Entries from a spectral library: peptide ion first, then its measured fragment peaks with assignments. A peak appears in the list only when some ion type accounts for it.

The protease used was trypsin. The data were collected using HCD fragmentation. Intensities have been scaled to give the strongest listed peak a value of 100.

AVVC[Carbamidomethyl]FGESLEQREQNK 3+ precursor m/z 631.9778
[1464.694,19] (y12)
[1317.654,24] (y11)
[1131.578,31] (y9)
[1044.536,19] (y8)
[931.462,22] (y7)
[862.404,67] (y14++)
[812.876,75] (y13++)
[804.369,15] (y13-NH3++)
[802.417,20] (y6)
[732.857,100] (y12++)
[724.354,11] (y12-NH3++)
[723.854,9] (y12-H2O++)
[674.363,9] (y5)
[659.325,58] (y11++)
[650.808,10] (y11-NH3++)
[566.295,9] (y9++)
[458.222,13] (internal-SLEQ)
[365.129,17] (internal-C[Carbamidomethyl]FG)
[270.181,9] (b3)
[261.156,16] (y2)
[171.113,84] (b2)
How sure: firm, 99%